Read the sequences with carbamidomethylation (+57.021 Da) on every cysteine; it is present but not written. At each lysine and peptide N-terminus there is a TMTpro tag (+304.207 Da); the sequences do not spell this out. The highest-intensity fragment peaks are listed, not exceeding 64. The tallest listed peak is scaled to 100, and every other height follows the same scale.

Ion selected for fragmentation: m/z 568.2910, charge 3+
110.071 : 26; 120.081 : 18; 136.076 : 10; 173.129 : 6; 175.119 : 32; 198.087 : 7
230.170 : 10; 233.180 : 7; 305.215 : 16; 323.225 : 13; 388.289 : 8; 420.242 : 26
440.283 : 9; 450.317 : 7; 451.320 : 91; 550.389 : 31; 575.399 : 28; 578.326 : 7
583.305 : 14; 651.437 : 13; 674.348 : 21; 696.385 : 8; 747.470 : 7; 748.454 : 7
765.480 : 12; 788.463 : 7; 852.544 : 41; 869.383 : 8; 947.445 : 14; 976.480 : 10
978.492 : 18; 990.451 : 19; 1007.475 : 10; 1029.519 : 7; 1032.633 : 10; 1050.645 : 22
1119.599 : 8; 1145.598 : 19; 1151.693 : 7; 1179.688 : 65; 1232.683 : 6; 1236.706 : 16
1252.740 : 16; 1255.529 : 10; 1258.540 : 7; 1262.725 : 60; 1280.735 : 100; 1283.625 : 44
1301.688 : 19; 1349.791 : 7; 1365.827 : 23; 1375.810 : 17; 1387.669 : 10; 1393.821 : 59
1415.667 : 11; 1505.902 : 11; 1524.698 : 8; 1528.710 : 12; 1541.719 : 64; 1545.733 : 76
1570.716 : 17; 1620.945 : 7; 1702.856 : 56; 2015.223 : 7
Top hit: DYIPVDQEELR plus a sodium ion in place of a proton (+21.982 Da), site not determined (prob. 0.40)
Measured neutral mass: 1701.851 Da
Explained peaks: 136.076 (Y immonium), 175.119 (y1+), 305.215 (whole tag), 420.242 (b1+), 583.305 (b2+), 674.348 (y5+), 696.385 (b3+), 990.451 (y8-NH3+), 1007.475 (y8+), 1029.519 (b6+), 1283.625 (y10+), 1387.669 (a9+), 1415.667 (b9+), 1702.856 (prec+)

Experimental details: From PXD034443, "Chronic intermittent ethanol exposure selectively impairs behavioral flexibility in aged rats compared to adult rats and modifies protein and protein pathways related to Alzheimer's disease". Species: Rattus norvegicus. Experimental condition: material: hippocampus; time: aged (70 weeks old at start); tmt mix: ethanol gavage and water gavage rats; fraction: 9. Digestion of the proteins employed trypsin. Acquisition instrument: Q Exactive HF.